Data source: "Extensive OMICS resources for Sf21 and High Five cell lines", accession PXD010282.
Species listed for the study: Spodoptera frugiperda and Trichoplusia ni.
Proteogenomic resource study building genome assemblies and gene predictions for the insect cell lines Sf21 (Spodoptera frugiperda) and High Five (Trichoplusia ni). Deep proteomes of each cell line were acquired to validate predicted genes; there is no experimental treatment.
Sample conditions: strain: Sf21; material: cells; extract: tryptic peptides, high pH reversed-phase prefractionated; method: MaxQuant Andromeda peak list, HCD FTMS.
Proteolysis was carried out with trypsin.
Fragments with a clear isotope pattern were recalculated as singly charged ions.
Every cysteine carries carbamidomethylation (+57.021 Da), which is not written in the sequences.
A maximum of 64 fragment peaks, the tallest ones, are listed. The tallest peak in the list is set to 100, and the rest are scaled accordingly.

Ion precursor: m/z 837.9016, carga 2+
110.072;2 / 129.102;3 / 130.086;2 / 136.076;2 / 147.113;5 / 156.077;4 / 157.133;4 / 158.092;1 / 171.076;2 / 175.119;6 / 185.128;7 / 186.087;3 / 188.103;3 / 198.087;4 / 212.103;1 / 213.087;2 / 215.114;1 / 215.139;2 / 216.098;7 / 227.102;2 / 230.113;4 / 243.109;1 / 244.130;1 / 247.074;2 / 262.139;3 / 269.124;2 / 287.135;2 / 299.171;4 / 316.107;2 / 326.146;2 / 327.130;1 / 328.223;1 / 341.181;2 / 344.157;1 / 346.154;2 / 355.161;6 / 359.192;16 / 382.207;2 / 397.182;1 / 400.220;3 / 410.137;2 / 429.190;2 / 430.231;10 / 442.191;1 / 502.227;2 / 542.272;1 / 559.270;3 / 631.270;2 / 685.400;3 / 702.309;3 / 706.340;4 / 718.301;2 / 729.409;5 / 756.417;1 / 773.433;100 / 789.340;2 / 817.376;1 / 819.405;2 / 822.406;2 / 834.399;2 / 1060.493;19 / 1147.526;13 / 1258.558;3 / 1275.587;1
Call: IANTQSPEQFEAPDK (0.99)
Monoisotopic mass: 1673.7897 Da
Bond coverage: 12 of 14
Specificity: one end was not made by the enzyme
Ion assignments: 129.102 -> y1-18; 130.086 -> y1-17; 147.113 -> y1; 157.133 -> a2; 185.128 -> b2; 244.130 -> y2-18; 262.139 -> y2; 269.124 -> int ANT-18; 287.135 -> int ANT; 299.171 -> b3; 326.146 -> int NTQ-18; 341.181 -> y3-18; 344.157 -> int NTQ; 355.161 -> int PEQ; 359.192 -> y3; 382.207 -> b4-18; 400.220 -> b4; 430.231 -> y4; 442.191 -> int QSPE; 502.227 -> int PEQF; 559.270 -> y5; 631.270 -> int PEQFE; 702.309 -> int PEQFEA; 706.340 -> y6; 817.376 -> y7-17; 834.399 -> y7; 1060.493 -> y9; 1147.526 -> y10; 1258.558 -> y11-17; 1275.587 -> y11